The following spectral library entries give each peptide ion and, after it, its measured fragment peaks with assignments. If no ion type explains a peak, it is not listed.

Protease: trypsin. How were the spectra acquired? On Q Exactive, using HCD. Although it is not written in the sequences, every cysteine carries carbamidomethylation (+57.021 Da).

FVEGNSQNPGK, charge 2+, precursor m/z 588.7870
* x 84.045 relInt 0.057 assignment E-H2O immonium
* x 84.082 relInt 0.155 assignment K-NH3 immonium
* x 101.071 relInt 0.091 assignment Q immonium
* x 102.055 relInt 0.060 assignment E immonium
* x 120.081 relInt 0.593 assignment F immonium
* x 129.103 relInt 0.275 assignment y1-H2O
* x 130.087 relInt 0.042 assignment y1-NH3
* x 147.113 relInt 0.189 assignment y1
* x 204.134 relInt 0.064 assignment y2
* x 219.149 relInt 1.000 assignment a2
* x 247.144 relInt 0.325 assignment b2
* x 301.187 relInt 0.336 assignment y3
* x 415.230 relInt 0.116 assignment y4
* x 543.284 relInt 0.054 assignment y5
* x 801.385 relInt 0.225 assignment y8
* x 912.415 relInt 0.087 assignment y9-H2O
* x 913.410 relInt 0.088 assignment y9-NH3
* x 930.428 relInt 0.484 assignment y9
Certainty: confident, 99%

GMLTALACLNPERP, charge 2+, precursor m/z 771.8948
* x 116.071 relInt 0.057 assignment y1
* x 157.134 relInt 0.058 assignment internal-AL-CO
* x 161.075 relInt 0.112 assignment a2
* x 173.092 relInt 0.068 assignment internal-TA
* x 185.129 relInt 0.062 assignment internal-AL
* x 189.070 relInt 0.233 assignment b2
* x 197.130 relInt 0.076 assignment internal-LT-H2O
* x 215.140 relInt 0.126 assignment internal-LT
* x 268.166 relInt 0.086 assignment internal-LTA-H2O
* x 272.173 relInt 0.146 assignment y2
* x 286.177 relInt 0.079 assignment internal-LTA
* x 302.151 relInt 0.171 assignment b3
* x 383.203 relInt 0.116 assignment y3-H2O
* x 385.189 relInt 0.104 assignment b4-H2O
* x 401.215 relInt 0.060 assignment y3
* x 403.202 relInt 0.126 assignment b4
* x 456.229 relInt 0.314 assignment b5-H2O
* x 474.239 relInt 0.187 assignment b5
* x 497.248 relInt 0.065 assignment internal-NPER
* x 498.268 relInt 0.684 assignment y4
* x 569.313 relInt 0.129 assignment b6-H2O
* x 587.321 relInt 0.088 assignment b6
* x 612.309 relInt 0.479 assignment y5
* x 640.348 relInt 0.087 assignment b7-H2O
* x 658.361 relInt 0.079 assignment b7
* x 725.398 relInt 0.222 assignment y6
* x 763.387 relInt 0.064 assignment precursor-NH3²⁺
* x 818.387 relInt 0.060 assignment b8
* x 885.425 relInt 0.701 assignment y7
* x 956.463 relInt 1.000 assignment y8
* x 1069.547 relInt 0.587 assignment y9
* x 1140.585 relInt 0.361 assignment y10
* x 1241.634 relInt 0.243 assignment y11
Certainty: confident, 99%

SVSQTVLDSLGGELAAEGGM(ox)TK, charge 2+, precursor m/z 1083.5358
* x 159.113 relInt 0.147 assignment a2
* x 187.108 relInt 0.191 assignment b2
* x 201.124 relInt 0.088 assignment internal-TV
* x 216.098 relInt 0.140 assignment internal-SQ
* x 299.136 relInt 0.111 assignment internal-SQT-H2O
* x 317.146 relInt 0.084 assignment internal-SQT
* x 485.236 relInt 0.222 assignment b5-H2O
* x 503.246 relInt 0.210 assignment b5
* x 509.240 relInt 0.362 assignment y5
* x 584.305 relInt 0.326 assignment b6-H2O
* x 602.318 relInt 0.154 assignment b6
* x 638.281 relInt 0.270 assignment y6
* x 697.391 relInt 0.126 assignment b7-H2O
* x 709.319 relInt 0.392 assignment y7
* x 715.400 relInt 0.083 assignment b7
* x 780.355 relInt 0.280 assignment y8
* x 812.414 relInt 0.085 assignment b8-H2O
* x 830.426 relInt 0.094 assignment b8
* x 893.441 relInt 0.222 assignment y9
* x 899.446 relInt 0.101 assignment b9-H2O
* x 1012.532 relInt 0.077 assignment b10-H2O
* x 1015.509 relInt 0.095 assignment y11-CH4SO
* x 1022.486 relInt 0.094 assignment y10
* x 1072.529 relInt 0.238 assignment y12-CH4SO
* x 1079.506 relInt 0.307 assignment y11
* x 1136.528 relInt 1.000 assignment y12
* x 1249.608 relInt 0.230 assignment y13
* x 1272.640 relInt 0.150 assignment y14-CH4SO
* x 1336.642 relInt 0.390 assignment y14
* x 1387.668 relInt 0.135 assignment y15-CH4SO
* x 1451.674 relInt 0.595 assignment y15
* x 1500.756 relInt 0.159 assignment y16-CH4SO
* x 1546.747 relInt 0.083 assignment y16-H2O
* x 1564.755 relInt 0.737 assignment y16
* x 1663.823 relInt 0.205 assignment y17
* x 1764.866 relInt 0.108 assignment y18
Certainty: confident, 99%

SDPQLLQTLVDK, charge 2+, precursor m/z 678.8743
* x 101.072 relInt 0.118 assignment Q immonium
* x 129.102 relInt 0.166 assignment y1-H2O
* x 130.086 relInt 0.026 assignment y1-NH3
* x 147.113 relInt 0.106 assignment y1
* x 203.066 relInt 0.043 assignment b2
* x 262.140 relInt 0.112 assignment y2
* x 339.203 relInt 0.148 assignment internal-PQL
* x 361.207 relInt 0.057 assignment y3
* x 428.178 relInt 0.050 assignment b4
* x 541.261 relInt 0.070 assignment b5
* x 569.330 relInt 0.124 assignment y10-NH3²⁺
* x 575.336 relInt 0.056 assignment y5
* x 577.843 relInt 1.000 assignment y10²⁺
* x 703.398 relInt 0.087 assignment y6
* x 798.477 relInt 0.119 assignment y7-H2O
* x 816.484 relInt 0.192 assignment y7
* x 929.566 relInt 0.224 assignment y8
Certainty: confident, 99%

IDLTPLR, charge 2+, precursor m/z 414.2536
* x 70.066 relInt 0.098 assignment P immonium
* x 74.061 relInt 0.038 assignment T immonium
* x 86.097 relInt 1.000 assignment L/I immonium
* x 158.093 relInt 0.019 assignment y1-NH3
* x 175.119 relInt 0.137 assignment y1
* x 183.149 relInt 0.019 assignment internal-PL-CO
* x 201.124 relInt 0.091 assignment a2
* x 211.144 relInt 0.016 assignment internal-PL
* x 215.139 relInt 0.016 assignment internal-LT
* x 229.118 relInt 0.088 assignment b2
* x 288.202 relInt 0.023 assignment y2
* x 368.226 relInt 0.026 assignment y3-NH3
* x 385.256 relInt 0.090 assignment y3
* x 486.304 relInt 0.060 assignment y4
* x 599.387 relInt 0.119 assignment y5
* x 714.415 relInt 0.108 assignment y6
Certainty: confident, 99%

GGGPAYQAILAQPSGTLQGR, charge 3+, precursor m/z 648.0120
* x 136.076 relInt 0.085 assignment Y immonium
* x 157.133 relInt 0.034 assignment internal-AI-CO
* x 175.119 relInt 0.058 assignment y1
* x 185.093 relInt 0.032 assignment internal-PS
* x 185.129 relInt 0.076 assignment internal-AI
* x 200.103 relInt 0.079 assignment internal-QA
* x 215.140 relInt 0.020 assignment internal-TL
* x 232.141 relInt 0.025 assignment y2
* x 298.213 relInt 0.022 assignment internal-AIL
* x 312.167 relInt 0.020 assignment a5
* x 313.188 relInt 0.063 assignment internal-QAI
* x 340.163 relInt 0.056 assignment b5
* x 360.200 relInt 0.034 assignment y3
* x 399.217 relInt 0.034 assignment y8-H2O²⁺
* x 408.222 relInt 0.313 assignment y8²⁺
* x 463.246 relInt 0.054 assignment y9-H2O²⁺
* x 473.284 relInt 0.044 assignment y4
* x 475.230 relInt 0.025 assignment a6
* x 503.223 relInt 0.051 assignment b6
* x 574.334 relInt 0.026 assignment y5
* x 631.360 relInt 0.122 assignment y6
* x 644.339 relInt 0.022 assignment internal-PAYQAI
* x 700.372 relInt 0.022 assignment y7-H2O
* x 701.362 relInt 0.022 assignment y7-NH3
* x 702.318 relInt 0.084 assignment b8
* x 718.385 relInt 0.181 assignment y7
* x 797.402 relInt 0.106 assignment b9-H2O
* x 815.435 relInt 1.000 assignment y8
* x 926.470 relInt 0.042 assignment y9-NH3
* x 928.490 relInt 0.124 assignment b10
* x 943.498 relInt 0.047 assignment y9
* x 981.516 relInt 0.022 assignment b11-H2O
* x 997.501 relInt 0.029 assignment y10-NH3
* x 999.528 relInt 0.044 assignment b11
* x 1014.533 relInt 0.052 assignment y10
* x 1110.588 relInt 0.022 assignment y11-NH3
* x 1127.588 relInt 0.027 assignment b12
Certainty: confident, 99%